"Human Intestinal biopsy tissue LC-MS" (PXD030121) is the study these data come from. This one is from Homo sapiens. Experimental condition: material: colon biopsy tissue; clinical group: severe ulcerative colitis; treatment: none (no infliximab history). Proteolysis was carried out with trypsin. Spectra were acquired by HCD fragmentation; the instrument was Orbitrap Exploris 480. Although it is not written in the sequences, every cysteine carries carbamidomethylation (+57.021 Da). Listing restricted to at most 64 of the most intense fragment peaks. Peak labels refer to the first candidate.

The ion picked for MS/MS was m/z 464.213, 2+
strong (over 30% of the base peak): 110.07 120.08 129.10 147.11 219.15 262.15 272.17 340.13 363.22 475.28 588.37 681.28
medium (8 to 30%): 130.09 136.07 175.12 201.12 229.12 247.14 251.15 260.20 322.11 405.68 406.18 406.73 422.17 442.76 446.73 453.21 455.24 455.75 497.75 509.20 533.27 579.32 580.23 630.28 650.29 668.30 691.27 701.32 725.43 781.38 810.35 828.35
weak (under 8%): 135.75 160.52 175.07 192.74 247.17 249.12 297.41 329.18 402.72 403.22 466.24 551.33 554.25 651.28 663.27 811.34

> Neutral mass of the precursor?
In daltons, 926.411, from (m/z − 1.00728) × 2.

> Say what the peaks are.
120.08,F immonium
129.10,y1-H2O
130.09,y1-NH3
147.11,y1
219.15,a2
247.14,b2
405.68,y7-H2O^2
422.17,y3
509.20,y4
580.23,y5
663.27,y6-H2O
681.28,y6
810.35,y7-H2O
811.34,y7-NH3
828.35,y7

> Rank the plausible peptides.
{"VFTASCDK": 0.99}

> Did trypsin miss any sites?
None present.

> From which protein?
mRNA export factor RAE1 (RAE1, P78406), residues 101 to 108.